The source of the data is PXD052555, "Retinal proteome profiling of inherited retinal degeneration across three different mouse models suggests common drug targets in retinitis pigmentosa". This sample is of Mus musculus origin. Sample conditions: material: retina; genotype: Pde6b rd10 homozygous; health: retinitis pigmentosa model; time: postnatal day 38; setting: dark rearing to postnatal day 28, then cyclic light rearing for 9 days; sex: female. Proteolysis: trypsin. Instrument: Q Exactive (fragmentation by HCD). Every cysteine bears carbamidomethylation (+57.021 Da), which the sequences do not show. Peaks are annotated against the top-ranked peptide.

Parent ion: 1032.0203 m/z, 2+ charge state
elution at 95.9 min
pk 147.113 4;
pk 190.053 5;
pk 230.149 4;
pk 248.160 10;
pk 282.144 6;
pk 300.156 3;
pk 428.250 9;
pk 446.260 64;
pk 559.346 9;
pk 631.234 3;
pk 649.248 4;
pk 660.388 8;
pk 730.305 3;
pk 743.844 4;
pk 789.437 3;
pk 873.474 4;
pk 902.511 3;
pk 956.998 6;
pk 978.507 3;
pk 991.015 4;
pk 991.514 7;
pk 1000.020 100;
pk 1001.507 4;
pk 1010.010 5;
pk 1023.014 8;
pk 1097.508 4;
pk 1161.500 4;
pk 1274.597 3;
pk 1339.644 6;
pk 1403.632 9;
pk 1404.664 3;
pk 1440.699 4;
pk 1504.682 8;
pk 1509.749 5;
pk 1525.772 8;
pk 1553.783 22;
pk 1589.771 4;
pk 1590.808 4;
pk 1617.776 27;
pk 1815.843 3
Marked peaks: 147.113 is y1 +K, 248.160 is y2 +T, 446.260 is y4 +PT, 559.346 is y5 +L, 660.388 is y6 +T, 789.437 is y7 +E, 902.511 is y8 +L, 190.053 is b1 +(+42.01)-M(+15.99), 649.248 is b5, 1161.500 is b9, 1274.597 is b10 +L, 1403.632 is b11 +E, 1504.682 is b12 +T, 1617.776 is b13 +L, 1815.843 is b15 +PT, 230.149 is y2-H2O, 428.250 is y4-H2O, 631.234 is b5-H2O, 730.305 is b6-H2O, 1339.644 is b11-CH4SO, 1440.699 is b12-CH4SO, 743.844 is b12-H2O++, 1553.783 is b13-CH4SO, 1589.771 is a13, 1000.020 is precursor-CH4SO++, 1023.014 is precursor-H2O++, 282.144 is internal-PTT-H2O, 300.156 is internal-PTT
Suggested sequence: (+42.01)-M(+15.99)ETQTVQRELETLPTTK
ID confidence: near certain, 99%
Lower-ranked matches: none
Mods: acetylation on the N-terminus and oxidation on M1; Calculated mass: 2062.0252 Da; Intensity explained: 86%; Bond coverage: 9 of 16; Residues whose order the peaks leave open: E2-T5, V6-E9, P14-T15